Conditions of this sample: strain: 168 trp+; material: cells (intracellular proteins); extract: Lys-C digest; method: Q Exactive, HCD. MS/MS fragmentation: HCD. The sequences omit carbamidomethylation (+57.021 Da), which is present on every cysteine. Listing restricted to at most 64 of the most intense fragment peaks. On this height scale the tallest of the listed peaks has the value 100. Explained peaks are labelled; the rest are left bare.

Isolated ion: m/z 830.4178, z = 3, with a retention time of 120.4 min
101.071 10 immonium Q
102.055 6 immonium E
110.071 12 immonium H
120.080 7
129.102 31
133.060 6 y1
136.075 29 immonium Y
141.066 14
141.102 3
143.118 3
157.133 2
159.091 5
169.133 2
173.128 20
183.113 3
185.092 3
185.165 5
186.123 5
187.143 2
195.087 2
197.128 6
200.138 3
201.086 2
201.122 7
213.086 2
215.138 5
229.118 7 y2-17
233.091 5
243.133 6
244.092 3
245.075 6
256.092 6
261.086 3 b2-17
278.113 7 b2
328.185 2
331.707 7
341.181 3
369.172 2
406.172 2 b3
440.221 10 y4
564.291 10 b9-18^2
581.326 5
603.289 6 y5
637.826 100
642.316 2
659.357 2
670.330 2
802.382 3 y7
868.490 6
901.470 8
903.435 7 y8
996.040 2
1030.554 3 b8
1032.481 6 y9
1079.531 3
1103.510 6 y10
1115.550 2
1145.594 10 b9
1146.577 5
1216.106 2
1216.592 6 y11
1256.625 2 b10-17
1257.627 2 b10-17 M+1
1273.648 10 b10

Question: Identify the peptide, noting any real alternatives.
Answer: {"YNQLLRIEDQLAETAQYHGIN": 0.99}

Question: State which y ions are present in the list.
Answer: y1, y4, y5, y7, y8, y9, y10 and y11.

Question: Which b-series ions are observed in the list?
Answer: b2, b3, b8, b9 and b10.

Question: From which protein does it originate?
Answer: Enolase (eno, P37869), residues 403 to 423.